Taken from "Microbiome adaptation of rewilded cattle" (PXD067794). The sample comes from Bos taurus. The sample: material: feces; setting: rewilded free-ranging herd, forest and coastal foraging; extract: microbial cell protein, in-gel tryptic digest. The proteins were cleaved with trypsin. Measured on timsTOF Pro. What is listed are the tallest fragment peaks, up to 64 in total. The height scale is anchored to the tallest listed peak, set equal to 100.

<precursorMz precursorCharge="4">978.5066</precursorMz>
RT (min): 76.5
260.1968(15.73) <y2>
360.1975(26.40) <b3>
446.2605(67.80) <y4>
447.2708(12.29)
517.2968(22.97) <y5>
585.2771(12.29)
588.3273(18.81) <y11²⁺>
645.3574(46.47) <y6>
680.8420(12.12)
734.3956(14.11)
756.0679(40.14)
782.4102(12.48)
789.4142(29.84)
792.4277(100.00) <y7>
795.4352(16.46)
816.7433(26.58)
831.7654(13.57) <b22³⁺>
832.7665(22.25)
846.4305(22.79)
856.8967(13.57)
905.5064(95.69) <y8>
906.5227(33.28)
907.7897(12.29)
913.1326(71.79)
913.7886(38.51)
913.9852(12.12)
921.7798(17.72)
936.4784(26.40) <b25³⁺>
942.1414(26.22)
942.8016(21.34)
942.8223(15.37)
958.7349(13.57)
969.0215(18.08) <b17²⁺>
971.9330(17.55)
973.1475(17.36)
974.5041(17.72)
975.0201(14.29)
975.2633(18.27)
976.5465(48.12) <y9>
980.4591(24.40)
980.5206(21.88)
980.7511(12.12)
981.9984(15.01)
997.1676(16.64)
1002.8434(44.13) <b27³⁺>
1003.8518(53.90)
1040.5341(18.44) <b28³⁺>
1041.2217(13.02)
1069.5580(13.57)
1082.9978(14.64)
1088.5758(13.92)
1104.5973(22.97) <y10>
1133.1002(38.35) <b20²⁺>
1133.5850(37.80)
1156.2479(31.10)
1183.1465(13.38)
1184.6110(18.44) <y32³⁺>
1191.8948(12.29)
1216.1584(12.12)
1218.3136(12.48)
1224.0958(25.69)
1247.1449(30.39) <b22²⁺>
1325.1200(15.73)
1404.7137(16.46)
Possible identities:
1. M(ox)LVVLLQANRDPDARIDEAQVEQDAQALFQAGELK, 0.90
PTMs: oxidation on M1
Calculated mass: 3909.9895 Da
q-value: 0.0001
Source protein: Annexin A5 (ANXA5, P81287)
Residues: 152-186
Observed mass: 3909.997 Da